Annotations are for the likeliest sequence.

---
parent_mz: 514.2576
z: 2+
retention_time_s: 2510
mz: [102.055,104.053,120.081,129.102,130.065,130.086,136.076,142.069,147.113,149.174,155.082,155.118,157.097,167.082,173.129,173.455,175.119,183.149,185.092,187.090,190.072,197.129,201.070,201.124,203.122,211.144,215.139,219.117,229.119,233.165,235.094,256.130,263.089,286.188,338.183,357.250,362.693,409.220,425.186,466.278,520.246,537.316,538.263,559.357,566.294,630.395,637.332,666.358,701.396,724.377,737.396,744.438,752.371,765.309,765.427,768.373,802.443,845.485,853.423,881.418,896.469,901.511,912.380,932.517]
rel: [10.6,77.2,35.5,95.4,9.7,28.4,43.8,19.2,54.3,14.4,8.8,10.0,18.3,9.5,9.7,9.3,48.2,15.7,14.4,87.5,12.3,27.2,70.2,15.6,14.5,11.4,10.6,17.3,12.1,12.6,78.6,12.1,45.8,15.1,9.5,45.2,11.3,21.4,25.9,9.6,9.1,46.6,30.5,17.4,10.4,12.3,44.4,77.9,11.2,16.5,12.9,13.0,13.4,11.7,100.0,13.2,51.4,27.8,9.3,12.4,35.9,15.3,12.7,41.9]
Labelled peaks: 147.113 -> y1 +K | 466.278 -> y3 +YR | 537.316 -> y4 +A | 666.358 -> y5 +E | 765.427 -> y6 +V | 896.469 -> y7 +M | 263.089 -> b2 +MM | 129.102 -> y1-H2O | 130.086 -> y1-NH3 | 286.188 -> y2-NH3 | 235.094 -> a2 | 102.055 -> imm(E) | 104.053 -> imm(M) | 136.076 -> imm(Y)
Rank 1: MMVEAYRK (0.99)
PTMs: none
Error: +1.5 ppm
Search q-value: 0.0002

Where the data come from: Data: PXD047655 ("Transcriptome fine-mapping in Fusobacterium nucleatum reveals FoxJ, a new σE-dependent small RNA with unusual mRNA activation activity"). Material from Fusobacterium nucleatum subsp. nucleatum ATCC 23726 was analysed. Proteolysis was carried out with trypsin. Acquired on Orbitrap Fusion with HCD.